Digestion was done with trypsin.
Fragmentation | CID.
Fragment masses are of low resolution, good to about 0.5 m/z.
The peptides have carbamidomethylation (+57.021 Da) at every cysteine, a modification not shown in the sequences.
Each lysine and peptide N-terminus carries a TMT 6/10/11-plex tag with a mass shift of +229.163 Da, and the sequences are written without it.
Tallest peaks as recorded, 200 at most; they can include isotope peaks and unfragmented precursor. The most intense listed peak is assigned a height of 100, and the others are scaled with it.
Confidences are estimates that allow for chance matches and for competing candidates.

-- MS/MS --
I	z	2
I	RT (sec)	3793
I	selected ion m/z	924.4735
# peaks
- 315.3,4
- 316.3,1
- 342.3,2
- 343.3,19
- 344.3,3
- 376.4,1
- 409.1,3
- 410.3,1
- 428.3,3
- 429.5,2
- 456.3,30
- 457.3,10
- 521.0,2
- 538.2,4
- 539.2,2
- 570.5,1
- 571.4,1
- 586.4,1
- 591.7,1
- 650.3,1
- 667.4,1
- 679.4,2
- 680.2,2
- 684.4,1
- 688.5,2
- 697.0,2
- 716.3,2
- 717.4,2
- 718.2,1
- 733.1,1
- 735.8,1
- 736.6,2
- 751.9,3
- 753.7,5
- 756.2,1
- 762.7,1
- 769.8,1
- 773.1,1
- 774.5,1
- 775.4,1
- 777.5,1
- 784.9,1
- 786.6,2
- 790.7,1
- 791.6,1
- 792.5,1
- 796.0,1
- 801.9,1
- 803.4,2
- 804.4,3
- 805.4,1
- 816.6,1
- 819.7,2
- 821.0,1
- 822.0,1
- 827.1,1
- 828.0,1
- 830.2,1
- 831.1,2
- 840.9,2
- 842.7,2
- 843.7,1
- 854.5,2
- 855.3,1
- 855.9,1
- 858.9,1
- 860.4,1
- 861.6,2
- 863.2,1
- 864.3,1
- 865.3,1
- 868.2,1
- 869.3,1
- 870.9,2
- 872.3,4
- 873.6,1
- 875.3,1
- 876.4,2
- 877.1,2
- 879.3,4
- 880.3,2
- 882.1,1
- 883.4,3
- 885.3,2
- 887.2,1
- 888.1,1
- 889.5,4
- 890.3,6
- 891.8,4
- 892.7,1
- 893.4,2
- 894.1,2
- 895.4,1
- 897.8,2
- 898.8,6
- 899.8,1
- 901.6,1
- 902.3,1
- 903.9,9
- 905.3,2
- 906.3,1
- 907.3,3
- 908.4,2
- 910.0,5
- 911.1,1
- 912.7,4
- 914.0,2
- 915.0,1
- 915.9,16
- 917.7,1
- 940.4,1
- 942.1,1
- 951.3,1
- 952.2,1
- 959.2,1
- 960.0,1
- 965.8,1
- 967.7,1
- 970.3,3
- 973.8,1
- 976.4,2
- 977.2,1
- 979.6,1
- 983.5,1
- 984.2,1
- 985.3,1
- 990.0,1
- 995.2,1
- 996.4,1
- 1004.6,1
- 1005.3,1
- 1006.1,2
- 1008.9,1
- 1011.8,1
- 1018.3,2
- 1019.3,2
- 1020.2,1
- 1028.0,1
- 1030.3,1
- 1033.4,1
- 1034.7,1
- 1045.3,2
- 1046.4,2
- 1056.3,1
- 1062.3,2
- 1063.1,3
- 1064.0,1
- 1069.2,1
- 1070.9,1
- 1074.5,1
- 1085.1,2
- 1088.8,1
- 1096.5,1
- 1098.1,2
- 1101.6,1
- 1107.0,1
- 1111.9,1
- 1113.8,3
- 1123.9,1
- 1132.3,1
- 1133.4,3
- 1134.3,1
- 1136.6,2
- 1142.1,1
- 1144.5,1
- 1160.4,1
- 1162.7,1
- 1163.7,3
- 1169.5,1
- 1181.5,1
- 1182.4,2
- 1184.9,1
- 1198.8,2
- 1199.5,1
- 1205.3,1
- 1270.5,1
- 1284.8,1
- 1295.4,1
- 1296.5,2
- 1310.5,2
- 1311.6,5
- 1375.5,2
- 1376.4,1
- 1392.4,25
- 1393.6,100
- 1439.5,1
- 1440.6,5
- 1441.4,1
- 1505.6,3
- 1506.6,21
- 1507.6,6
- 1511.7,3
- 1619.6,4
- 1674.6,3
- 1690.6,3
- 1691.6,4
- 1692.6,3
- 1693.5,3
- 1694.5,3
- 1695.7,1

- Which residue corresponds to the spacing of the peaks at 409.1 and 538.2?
  Peak-to-peak difference 129.1; matches glutamate (E), residue mass 129.0.

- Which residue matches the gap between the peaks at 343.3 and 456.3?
  The interval measures 113.0 and matches leucine or isoleucine (L/I), residue mass 113.1.

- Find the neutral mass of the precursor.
  Using (m/z − 1.00728) × 2, the mass is 1846.932 Da.

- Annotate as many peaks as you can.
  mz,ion
409.1,y_3 +AYR
538.2,y_4 +E
1045.3,y_8
1392.4,y_11 +PYS
1505.6,y_12 +I
343.3,b_1 +I
456.3,b_2 +I
716.3,b_4 +PY
803.4,b_5 +S
890.3,b_6 +S
1163.7,b_8-H2O
315.3,a_1
428.3,a_2
457.3,b_2 isotope
1046.4,y_8 isotope

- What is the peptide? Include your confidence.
  IIPYSSQYEEAYR
Match confidence: confident

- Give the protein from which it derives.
  Folliculin (Flcn, Q8QZS3), residues 402 to 414.

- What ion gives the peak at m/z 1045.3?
  The peak at m/z 1045.3 is the ion y_8, which here means the last 8 residues (SQYEEAYR), charge 1+.

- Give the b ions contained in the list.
  b1, b2, b4, b5 and b6.